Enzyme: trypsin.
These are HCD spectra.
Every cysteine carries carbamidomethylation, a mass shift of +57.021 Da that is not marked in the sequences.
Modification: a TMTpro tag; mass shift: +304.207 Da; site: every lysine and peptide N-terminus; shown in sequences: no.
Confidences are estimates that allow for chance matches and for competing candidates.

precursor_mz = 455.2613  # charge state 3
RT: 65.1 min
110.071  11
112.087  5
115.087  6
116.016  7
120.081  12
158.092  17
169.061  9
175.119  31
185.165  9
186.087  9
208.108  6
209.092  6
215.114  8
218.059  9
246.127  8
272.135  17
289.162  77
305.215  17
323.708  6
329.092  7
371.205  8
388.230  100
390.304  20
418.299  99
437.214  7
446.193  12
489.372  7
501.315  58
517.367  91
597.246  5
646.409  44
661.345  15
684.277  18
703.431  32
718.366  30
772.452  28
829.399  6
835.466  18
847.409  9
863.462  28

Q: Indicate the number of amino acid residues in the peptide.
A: 10 residues.

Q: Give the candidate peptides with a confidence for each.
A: LVEGCLVGGR
Probability correct: 99%
Close rivals: none close

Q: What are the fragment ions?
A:
y4 388.23
b1 418.30
b2 517.37
y3 289.16
y5 501.32
b3 646.41
b4 703.43
y1 175.12
y7 718.37
b5 863.46
a1 390.30
a5 835.47
y1-NH3 158.09
y3-NH3 272.14
tag ion 305.22
y6 661.35
y8 847.41
internal-GC 218.06
y4-NH3 371.21
y2-NH3 215.11
a2 489.37
y8-H2O 829.40
Imm-R-NH3 112.09